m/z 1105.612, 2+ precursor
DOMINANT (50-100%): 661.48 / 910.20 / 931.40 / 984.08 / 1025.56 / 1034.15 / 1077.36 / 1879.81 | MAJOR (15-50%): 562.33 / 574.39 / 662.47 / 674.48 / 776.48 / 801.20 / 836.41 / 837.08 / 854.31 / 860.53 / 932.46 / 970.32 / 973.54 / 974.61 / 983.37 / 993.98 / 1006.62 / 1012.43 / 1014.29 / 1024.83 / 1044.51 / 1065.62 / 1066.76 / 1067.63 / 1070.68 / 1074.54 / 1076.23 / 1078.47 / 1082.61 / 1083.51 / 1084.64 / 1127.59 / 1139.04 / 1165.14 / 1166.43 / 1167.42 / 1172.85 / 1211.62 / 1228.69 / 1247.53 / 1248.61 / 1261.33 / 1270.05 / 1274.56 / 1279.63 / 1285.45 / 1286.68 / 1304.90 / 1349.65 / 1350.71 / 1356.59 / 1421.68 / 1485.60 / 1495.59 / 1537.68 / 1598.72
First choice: (+229.16)-EALMEEYAIAAQVWK(+229.16)
Estimated confidence: probable
Modified residues: a TMT 6/10/11-plex tag on the N-terminus and a TMT 6/10/11-plex tag on K15
Formula: C96[13C]8H162N20[15N]2O28S
Intensity explained: 20%
Cleavages seen: 7 of 14
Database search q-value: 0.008
From protein: AMP deaminase 3 (Ampd3, O08739)
Organism: Mus musculus
Precursor neutral mass: 2209.209 Da
Ions assigned:
mz,ion
562.33,y2
661.48,y3
662.47,y3+i
674.48,b4
860.53,y5
931.40,y6
1044.51,y7
1166.43,b8
1167.42,b8+i
1279.63,b9
1350.71,b10
1421.68,b11

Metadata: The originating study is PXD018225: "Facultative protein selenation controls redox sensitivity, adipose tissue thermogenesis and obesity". The sample is from Mus musculus. enzyme=trypsin. Setup: LTQ Orbitrap Velos, CID. Fragment tolerance: 0.5 m/z.